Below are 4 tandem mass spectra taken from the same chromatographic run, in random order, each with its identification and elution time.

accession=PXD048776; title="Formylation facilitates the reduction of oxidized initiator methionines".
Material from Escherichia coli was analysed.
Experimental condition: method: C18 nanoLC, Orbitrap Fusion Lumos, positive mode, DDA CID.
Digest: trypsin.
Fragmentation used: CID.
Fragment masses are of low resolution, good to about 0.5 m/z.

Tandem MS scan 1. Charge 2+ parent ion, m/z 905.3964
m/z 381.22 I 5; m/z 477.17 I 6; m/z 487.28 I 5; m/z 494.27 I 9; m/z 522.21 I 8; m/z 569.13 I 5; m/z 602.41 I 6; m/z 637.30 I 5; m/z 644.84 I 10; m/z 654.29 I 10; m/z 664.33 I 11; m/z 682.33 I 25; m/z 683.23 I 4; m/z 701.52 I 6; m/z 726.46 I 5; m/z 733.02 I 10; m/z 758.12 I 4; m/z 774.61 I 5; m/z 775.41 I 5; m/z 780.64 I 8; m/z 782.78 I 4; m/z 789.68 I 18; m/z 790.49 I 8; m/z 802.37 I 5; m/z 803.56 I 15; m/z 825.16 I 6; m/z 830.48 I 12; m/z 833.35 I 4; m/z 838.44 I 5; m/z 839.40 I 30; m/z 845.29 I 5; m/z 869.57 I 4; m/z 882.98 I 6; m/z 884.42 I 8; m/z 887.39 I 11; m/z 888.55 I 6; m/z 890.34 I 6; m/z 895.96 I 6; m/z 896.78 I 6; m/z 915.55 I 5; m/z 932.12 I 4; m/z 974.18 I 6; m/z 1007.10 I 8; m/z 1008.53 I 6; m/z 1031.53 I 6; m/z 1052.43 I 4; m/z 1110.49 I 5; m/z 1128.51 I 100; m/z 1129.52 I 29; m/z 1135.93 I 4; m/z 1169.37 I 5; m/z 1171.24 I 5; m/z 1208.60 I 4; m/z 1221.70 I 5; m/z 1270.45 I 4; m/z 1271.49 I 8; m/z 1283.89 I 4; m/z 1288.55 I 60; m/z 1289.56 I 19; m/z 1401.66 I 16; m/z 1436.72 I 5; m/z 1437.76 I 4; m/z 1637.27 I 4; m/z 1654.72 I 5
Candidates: {"GFGFIC[+57.0215]PEGGGEDIFAH": "confident"}
Identified fragments:
m/z 381.22 I 5 ion a_4; m/z 477.17 I 6 ion ?; m/z 487.28 I 5 ion y_4; m/z 494.27 I 9 ion a_5; m/z 522.21 I 8 ion b_5; m/z 569.13 I 5 ion ?; m/z 602.41 I 6 ion y_5; m/z 637.30 I 5 ion ?; m/z 644.84 I 10 ion y_12²⁺; m/z 654.29 I 10 ion a_6; m/z 664.33 I 11 ion b_6-H2O; m/z 682.33 I 25 ion b_6; m/z 683.23 I 4 ion b_6 13C; m/z 701.52 I 6 ion y_13²⁺; m/z 726.46 I 5 ion ?; m/z 733.02 I 10 ion ?; m/z 758.12 I 4 ion ?; m/z 774.61 I 5 ion ?; m/z 775.41 I 5 ion ?; m/z 780.64 I 8 ion ?; m/z 782.78 I 4 ion ?; m/z 789.68 I 18 ion ?; m/z 790.49 I 8 ion ?; m/z 802.37 I 5 ion ?; m/z 803.56 I 15 ion y_15²⁺; m/z 825.16 I 6 ion ?; m/z 830.48 I 12 ion ?; m/z 833.35 I 4 ion ?; m/z 838.44 I 5 ion ?; m/z 839.40 I 30 ion ?; m/z 845.29 I 5 ion ?; m/z 869.57 I 4 ion ?; m/z 882.98 I 6 ion ?; m/z 884.42 I 8 ion y_9-H2O; m/z 887.39 I 11 ion ?; m/z 888.55 I 6 ion ?; m/z 890.34 I 6 ion b_8-H2O; m/z 895.96 I 6 ion ?; m/z 896.78 I 6 ion ?; m/z 915.55 I 5 ion ?; m/z 932.12 I 4 ion ?; m/z 974.18 I 6 ion ?; m/z 1007.10 I 8 ion ?; m/z 1008.53 I 6 ion ?; m/z 1031.53 I 6 ion y_10; m/z 1052.43 I 4 ion ?; m/z 1110.49 I 5 ion y_11-H2O; m/z 1128.51 I 100 ion y_11; m/z 1129.52 I 29 ion y_11 13C; m/z 1135.93 I 4 ion ?; m/z 1169.37 I 5 ion ?; m/z 1171.24 I 5 ion ?; m/z 1208.60 I 4 ion b_12; m/z 1221.70 I 5 ion ?; m/z 1270.45 I 4 ion y_12-H2O; m/z 1271.49 I 8 ion ?; m/z 1283.89 I 4 ion ?; m/z 1288.55 I 60 ion y_12; m/z 1289.56 I 19 ion y_12 13C; m/z 1401.66 I 16 ion y_13; m/z 1436.72 I 5 ion b_14; m/z 1437.76 I 4 ion b_14 13C; m/z 1637.27 I 4 ion ?; m/z 1654.72 I 5 ion b_16
tR = 92.6 min

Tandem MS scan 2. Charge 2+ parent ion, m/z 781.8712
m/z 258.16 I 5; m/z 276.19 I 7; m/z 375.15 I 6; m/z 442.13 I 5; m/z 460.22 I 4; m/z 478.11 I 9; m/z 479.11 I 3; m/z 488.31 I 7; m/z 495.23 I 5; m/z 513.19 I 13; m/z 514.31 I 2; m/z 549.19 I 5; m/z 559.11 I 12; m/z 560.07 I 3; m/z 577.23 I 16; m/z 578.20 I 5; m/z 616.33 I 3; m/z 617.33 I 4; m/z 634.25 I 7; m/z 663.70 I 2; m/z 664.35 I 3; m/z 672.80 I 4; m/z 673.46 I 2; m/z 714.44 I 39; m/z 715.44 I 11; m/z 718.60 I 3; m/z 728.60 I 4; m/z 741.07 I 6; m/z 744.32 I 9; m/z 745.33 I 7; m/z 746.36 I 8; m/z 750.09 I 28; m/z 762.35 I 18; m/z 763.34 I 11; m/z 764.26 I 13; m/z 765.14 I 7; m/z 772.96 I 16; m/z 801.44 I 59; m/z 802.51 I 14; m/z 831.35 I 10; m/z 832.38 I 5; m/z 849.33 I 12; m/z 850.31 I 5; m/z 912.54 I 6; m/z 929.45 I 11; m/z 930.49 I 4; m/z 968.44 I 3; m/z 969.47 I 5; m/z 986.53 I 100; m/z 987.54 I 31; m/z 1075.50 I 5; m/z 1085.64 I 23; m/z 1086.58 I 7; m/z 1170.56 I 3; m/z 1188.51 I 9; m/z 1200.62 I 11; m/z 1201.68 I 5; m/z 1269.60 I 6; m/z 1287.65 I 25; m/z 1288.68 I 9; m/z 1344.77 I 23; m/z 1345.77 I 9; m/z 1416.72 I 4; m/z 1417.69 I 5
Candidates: {"AM[+15.9949]GSDVGQSPELVEK": "confident"}
Identified fragments:
m/z 258.16 I 5 ion ?; m/z 276.19 I 7 ion ?; m/z 375.15 I 6 ion y_3; m/z 442.13 I 5 ion ?; m/z 460.22 I 4 ion b_5-H2O; m/z 478.11 I 9 ion b_5; m/z 479.11 I 3 ion b_5 13C; m/z 488.31 I 7 ion y_4; m/z 495.23 I 5 ion ?; m/z 513.19 I 13 ion ?; m/z 514.31 I 2 ion ?; m/z 549.19 I 5 ion a_6; m/z 559.11 I 12 ion b_6-H2O; m/z 560.07 I 3 ion b_6-H2O 13C; m/z 577.23 I 16 ion b_6; m/z 578.20 I 5 ion b_6 13C; m/z 616.33 I 3 ion b_7-H2O; m/z 617.33 I 4 ion y_5; m/z 634.25 I 7 ion b_7; m/z 663.70 I 2 ion ?; m/z 664.35 I 3 ion ?; m/z 672.80 I 4 ion y_13²⁺; m/z 673.46 I 2 ion ?; m/z 714.44 I 39 ion y_6; m/z 715.44 I 11 ion y_6 13C; m/z 718.60 I 3 ion ?; m/z 728.60 I 4 ion ?; m/z 741.07 I 6 ion ?; m/z 744.32 I 9 ion b_8-H2O; m/z 745.33 I 7 ion ?; m/z 746.36 I 8 ion y_14²⁺; m/z 750.09 I 28 ion ?; m/z 762.35 I 18 ion b_8; m/z 763.34 I 11 ion b_8 13C; m/z 764.26 I 13 ion ?; m/z 765.14 I 7 ion ?; m/z 772.96 I 16 ion prec-H2O²⁺; m/z 801.44 I 59 ion y_7; m/z 802.51 I 14 ion y_7 13C; m/z 831.35 I 10 ion b_9-H2O; m/z 832.38 I 5 ion ?; m/z 849.33 I 12 ion b_9; m/z 850.31 I 5 ion b_9 13C; m/z 912.54 I 6 ion y_8-NH3; m/z 929.45 I 11 ion y_8; m/z 930.49 I 4 ion y_8 13C; m/z 968.44 I 3 ion y_9-H2O; m/z 969.47 I 5 ion y_9-NH3; m/z 986.53 I 100 ion y_9; m/z 987.54 I 31 ion y_9 13C; m/z 1075.50 I 5 ion b_11; m/z 1085.64 I 23 ion y_10; m/z 1086.58 I 7 ion y_10 13C; m/z 1170.56 I 3 ion b_12-H2O; m/z 1188.51 I 9 ion b_12; m/z 1200.62 I 11 ion y_11; m/z 1201.68 I 5 ion y_11 13C; m/z 1269.60 I 6 ion ?; m/z 1287.65 I 25 ion y_12; m/z 1288.68 I 9 ion y_12 13C; m/z 1344.77 I 23 ion y_13; m/z 1345.77 I 9 ion y_13 13C; m/z 1416.72 I 4 ion b_14; m/z 1417.69 I 5 ion b_14 13C
tR = 34.5 min

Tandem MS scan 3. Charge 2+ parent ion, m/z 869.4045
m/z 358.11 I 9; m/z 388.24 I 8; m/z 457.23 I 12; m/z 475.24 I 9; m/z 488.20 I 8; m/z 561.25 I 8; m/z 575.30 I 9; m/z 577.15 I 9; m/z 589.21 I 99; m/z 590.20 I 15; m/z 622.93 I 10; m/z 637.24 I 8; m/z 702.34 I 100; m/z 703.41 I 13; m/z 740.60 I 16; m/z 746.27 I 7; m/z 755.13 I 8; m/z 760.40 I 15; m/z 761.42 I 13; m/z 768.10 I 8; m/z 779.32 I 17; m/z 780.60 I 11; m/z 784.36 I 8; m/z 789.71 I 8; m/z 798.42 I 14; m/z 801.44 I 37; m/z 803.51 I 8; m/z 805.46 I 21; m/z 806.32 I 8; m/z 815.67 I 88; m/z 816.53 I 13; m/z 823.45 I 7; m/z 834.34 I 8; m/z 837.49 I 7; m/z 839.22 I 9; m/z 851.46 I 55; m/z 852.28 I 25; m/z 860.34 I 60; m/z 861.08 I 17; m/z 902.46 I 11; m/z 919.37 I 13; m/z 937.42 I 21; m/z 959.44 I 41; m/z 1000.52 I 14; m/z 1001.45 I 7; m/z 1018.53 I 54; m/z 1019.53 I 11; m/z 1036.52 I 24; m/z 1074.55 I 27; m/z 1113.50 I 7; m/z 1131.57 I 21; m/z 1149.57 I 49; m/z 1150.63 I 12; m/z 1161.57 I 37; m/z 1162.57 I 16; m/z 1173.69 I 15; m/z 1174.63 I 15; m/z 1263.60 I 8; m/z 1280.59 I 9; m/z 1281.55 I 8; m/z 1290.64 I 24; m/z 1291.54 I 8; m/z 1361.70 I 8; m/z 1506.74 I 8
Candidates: {"AASFAESDGTVINNEGR": "confident"}
Identified fragments:
m/z 358.11 I 9 ion ?; m/z 388.24 I 8 ion ?; m/z 457.23 I 12 ion y_4-H2O; m/z 475.24 I 9 ion y_4; m/z 488.20 I 8 ion ?; m/z 561.25 I 8 ion ?; m/z 575.30 I 9 ion ?; m/z 577.15 I 9 ion b_6; m/z 589.21 I 99 ion y_5; m/z 590.20 I 15 ion y_5 13C; m/z 622.93 I 10 ion ?; m/z 637.24 I 8 ion ?; m/z 702.34 I 100 ion y_6; m/z 703.41 I 13 ion y_6 13C; m/z 740.60 I 16 ion ?; m/z 746.27 I 7 ion ?; m/z 755.13 I 8 ion y_14²⁺; m/z 760.40 I 15 ion ?; m/z 761.42 I 13 ion ?; m/z 768.10 I 8 ion ?; m/z 779.32 I 17 ion b_8; m/z 780.60 I 11 ion ?; m/z 784.36 I 8 ion y_7-NH3; m/z 789.71 I 8 ion ?; m/z 798.42 I 14 ion y_15²⁺; m/z 801.44 I 37 ion y_7; m/z 803.51 I 8 ion ?; m/z 805.46 I 21 ion ?; m/z 806.32 I 8 ion ?; m/z 815.67 I 88 ion ?; m/z 816.53 I 13 ion ?; m/z 823.45 I 7 ion ?; m/z 834.34 I 8 ion ?; m/z 837.49 I 7 ion ?; m/z 839.22 I 9 ion ?; m/z 851.46 I 55 ion ?; m/z 852.28 I 25 ion ?; m/z 860.34 I 60 ion prec-H2O²⁺; m/z 861.08 I 17 ion ?; m/z 902.46 I 11 ion y_8; m/z 919.37 I 13 ion b_10-H2O; m/z 937.42 I 21 ion b_10; m/z 959.44 I 41 ion y_9; m/z 1000.52 I 14 ion ?; m/z 1001.45 I 7 ion ?; m/z 1018.53 I 54 ion b_11-H2O; m/z 1019.53 I 11 ion b_11-H2O 13C; m/z 1036.52 I 24 ion b_11; m/z 1074.55 I 27 ion y_10; m/z 1113.50 I 7 ion ?; m/z 1131.57 I 21 ion b_12-H2O; m/z 1149.57 I 49 ion b_12; m/z 1150.63 I 12 ion b_12 13C; m/z 1161.57 I 37 ion y_11; m/z 1162.57 I 16 ion y_11 13C; m/z 1173.69 I 15 ion ?; m/z 1174.63 I 15 ion ?; m/z 1263.60 I 8 ion b_13; m/z 1280.59 I 9 ion ?; m/z 1281.55 I 8 ion ?; m/z 1290.64 I 24 ion y_12; m/z 1291.54 I 8 ion y_12 13C; m/z 1361.70 I 8 ion y_13; m/z 1506.74 I 8 ion b_15
tR = 43.0 min

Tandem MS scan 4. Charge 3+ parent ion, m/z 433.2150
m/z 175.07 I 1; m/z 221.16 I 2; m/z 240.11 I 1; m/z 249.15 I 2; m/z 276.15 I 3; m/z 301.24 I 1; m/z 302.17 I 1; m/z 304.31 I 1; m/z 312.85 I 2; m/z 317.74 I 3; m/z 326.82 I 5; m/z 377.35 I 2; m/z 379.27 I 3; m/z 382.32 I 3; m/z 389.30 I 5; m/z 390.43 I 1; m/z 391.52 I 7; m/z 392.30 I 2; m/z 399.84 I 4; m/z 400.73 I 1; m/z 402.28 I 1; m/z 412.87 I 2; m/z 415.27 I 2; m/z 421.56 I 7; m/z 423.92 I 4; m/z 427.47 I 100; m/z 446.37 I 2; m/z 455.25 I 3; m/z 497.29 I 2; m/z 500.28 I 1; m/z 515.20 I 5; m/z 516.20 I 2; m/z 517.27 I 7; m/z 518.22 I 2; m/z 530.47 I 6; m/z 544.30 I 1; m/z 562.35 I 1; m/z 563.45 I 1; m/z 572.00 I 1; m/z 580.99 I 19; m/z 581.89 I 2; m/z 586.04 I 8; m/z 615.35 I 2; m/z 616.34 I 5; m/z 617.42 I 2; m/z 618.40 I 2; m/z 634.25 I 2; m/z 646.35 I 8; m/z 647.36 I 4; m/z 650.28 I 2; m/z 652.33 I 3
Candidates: {"HTM[+31.9898]IHEQITR": "fairly confident"}
Identified fragments:
m/z 175.07 I 1 ion ?; m/z 221.16 I 2 ion ?; m/z 240.11 I 1 ion ?; m/z 249.15 I 2 ion ?; m/z 276.15 I 3 ion y_2; m/z 301.24 I 1 ion ?; m/z 302.17 I 1 ion ?; m/z 304.31 I 1 ion ?; m/z 312.85 I 2 ion ?; m/z 317.74 I 3 ion ?; m/z 326.82 I 5 ion b_5²⁺; m/z 377.35 I 2 ion ?; m/z 379.27 I 3 ion ?; m/z 382.32 I 3 ion ?; m/z 389.30 I 5 ion y_3; m/z 390.43 I 1 ion y_3 13C; m/z 391.52 I 7 ion ?; m/z 392.30 I 2 ion ?; m/z 399.84 I 4 ion ?; m/z 400.73 I 1 ion ?; m/z 402.28 I 1 ion ?; m/z 412.87 I 2 ion ?; m/z 415.27 I 2 ion ?; m/z 421.56 I 7 ion ?; m/z 423.92 I 4 ion ?; m/z 427.47 I 100 ion prec-H2O³⁺; m/z 446.37 I 2 ion ?; m/z 455.25 I 3 ion b_7²⁺; m/z 497.29 I 2 ion ?; m/z 500.28 I 1 ion ?; m/z 515.20 I 5 ion b_4; m/z 516.20 I 2 ion b_4 13C; m/z 517.27 I 7 ion y_4; m/z 518.22 I 2 ion y_4 13C; m/z 530.47 I 6 ion y_8²⁺; m/z 544.30 I 1 ion ?; m/z 562.35 I 1 ion ?; m/z 563.45 I 1 ion ?; m/z 572.00 I 1 ion ?; m/z 580.99 I 19 ion y_9²⁺; m/z 581.89 I 2 ion ?; m/z 586.04 I 8 ion ?; m/z 615.35 I 2 ion ?; m/z 616.34 I 5 ion ?; m/z 617.42 I 2 ion ?; m/z 618.40 I 2 ion ?; m/z 634.25 I 2 ion ?; m/z 646.35 I 8 ion y_5; m/z 647.36 I 4 ion y_5 13C; m/z 650.28 I 2 ion ?; m/z 652.33 I 3 ion b_5
tR = 20.1 min